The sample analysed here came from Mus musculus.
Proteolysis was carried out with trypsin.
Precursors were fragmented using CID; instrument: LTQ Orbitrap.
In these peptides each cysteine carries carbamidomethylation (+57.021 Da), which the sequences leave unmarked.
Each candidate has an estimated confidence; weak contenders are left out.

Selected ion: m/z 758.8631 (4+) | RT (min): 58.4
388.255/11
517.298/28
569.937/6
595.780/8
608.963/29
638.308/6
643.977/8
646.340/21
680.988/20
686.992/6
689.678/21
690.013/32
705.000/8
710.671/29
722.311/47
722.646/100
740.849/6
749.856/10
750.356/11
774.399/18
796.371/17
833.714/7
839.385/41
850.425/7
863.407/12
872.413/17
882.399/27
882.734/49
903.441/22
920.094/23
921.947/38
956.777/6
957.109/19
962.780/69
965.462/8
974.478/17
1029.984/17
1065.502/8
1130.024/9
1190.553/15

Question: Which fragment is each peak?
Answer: 388.255 is y3+ | 517.298 is y4+ | 595.780 is y10++ | 643.977 is b16+++ | 646.340 is y5+ | 686.992 is b17+++ | 710.671 is b18+++ | 774.399 is y6+ | 796.371 is y14++ | 839.385 is b21+++ | 863.407 is b14-H2O++ | 872.413 is b14++ | 882.399 is b22+++ | 882.734 is b22+++ 13C | 903.441 is y7+ | 920.094 is b23+++ | 921.947 is b15++ | 962.780 is b24+++ | 965.462 is b16++ | 974.478 is y8+ | 1029.984 is b17++ | 1065.502 is b18++ | 1130.024 is b19++ | 1190.553 is y10+

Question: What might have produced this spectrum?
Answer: RQQCLREEQVNNSTVSEAEQEELQK
Estimated probability: 0.99

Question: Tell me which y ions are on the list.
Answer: y3, y4, y5, y6, y7, y8, y10 and y14.

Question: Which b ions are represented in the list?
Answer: b14, b15, b16, b17, b18, b19, b21, b22, b23 and b24.